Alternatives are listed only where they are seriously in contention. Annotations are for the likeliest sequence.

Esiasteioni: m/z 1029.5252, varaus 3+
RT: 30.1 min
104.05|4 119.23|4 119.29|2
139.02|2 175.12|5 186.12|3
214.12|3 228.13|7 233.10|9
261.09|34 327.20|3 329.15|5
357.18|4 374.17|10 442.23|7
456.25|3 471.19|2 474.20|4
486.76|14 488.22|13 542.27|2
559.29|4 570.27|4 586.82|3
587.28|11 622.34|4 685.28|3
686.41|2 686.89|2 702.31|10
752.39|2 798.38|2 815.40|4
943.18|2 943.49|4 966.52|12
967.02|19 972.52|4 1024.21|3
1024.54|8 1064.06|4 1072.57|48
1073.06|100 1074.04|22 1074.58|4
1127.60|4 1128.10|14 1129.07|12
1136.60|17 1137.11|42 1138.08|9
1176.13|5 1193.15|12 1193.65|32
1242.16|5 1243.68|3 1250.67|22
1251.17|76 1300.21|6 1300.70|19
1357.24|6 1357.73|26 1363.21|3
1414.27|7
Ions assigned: b2 261.09, y18(2+) 13C 967.02, y9(2+) 486.76, b4 488.22, y18(2+) 966.52, b5 587.28, b6 702.31, b3 374.17, a2 233.10, internal-INVD 442.23, internal-NVD 329.15, y1 175.12, y20-NH3(2+) 1064.06, y12(2+) 622.34, a5 559.29, internal-EIN 357.18, b7 815.40, y9 972.52, imm. M 104.05, internal-EINV 456.25, y12 1243.68, internal-INV 327.20, b6-NH3 685.28, y11(2+) 586.82, b7-NH3 798.38, b4-NH3 471.19
Match: MEINVDIQPDC(+71.04)TATLKASIPAETTAARR, very low
Neutral mass: 3085.554 Da

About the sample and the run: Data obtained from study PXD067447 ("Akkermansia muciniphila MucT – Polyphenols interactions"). The sample material stems from Akkermansia muciniphila ATCC BAA-835. Cleaved with trypsin. MS/MS on Orbitrap Exploris 480, fragmentation by HCD.